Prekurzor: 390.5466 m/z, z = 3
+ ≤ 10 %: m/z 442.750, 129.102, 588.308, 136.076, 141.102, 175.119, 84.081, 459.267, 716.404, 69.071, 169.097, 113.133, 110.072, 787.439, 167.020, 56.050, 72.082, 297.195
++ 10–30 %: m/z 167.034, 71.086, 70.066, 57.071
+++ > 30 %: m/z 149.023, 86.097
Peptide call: IGDPAKEANVR
Reliability: 0.99
Other possibilities: none in contention
Modified residues: none
Calculated mass: 1168.6200 Da
Mass error: -1.8 ppm
Backbone bonds with an ion: 6 of 10
Taxon: Caulobacter vibrioides
Interpreted peaks: 86.10 [L/I immonium] | 70.07 [P immonium] | 442.75 [y8++] | 588.31 [y5] | 175.12 [y1] | 84.08 [K-NH3 immonium] | 459.27 [y4] | 716.40 [y6] | 787.44 [y7] | 72.08 [V immonium]

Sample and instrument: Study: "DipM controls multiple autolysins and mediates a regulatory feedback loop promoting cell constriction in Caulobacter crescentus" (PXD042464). Sample species: Caulobacter vibrioides. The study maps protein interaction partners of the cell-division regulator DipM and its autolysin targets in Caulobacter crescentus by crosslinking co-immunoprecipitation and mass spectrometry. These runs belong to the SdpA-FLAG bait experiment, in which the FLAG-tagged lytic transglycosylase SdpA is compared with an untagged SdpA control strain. The sample: strain: NA1000 derivative; material: cells; extract: anti-FLAG co-immunoprecipitation after formaldehyde crosslinking. The protein sample was treated with trypsin for digestion. Mass spectrometer: Q Exactive Plus. Fragmentation method: HCD.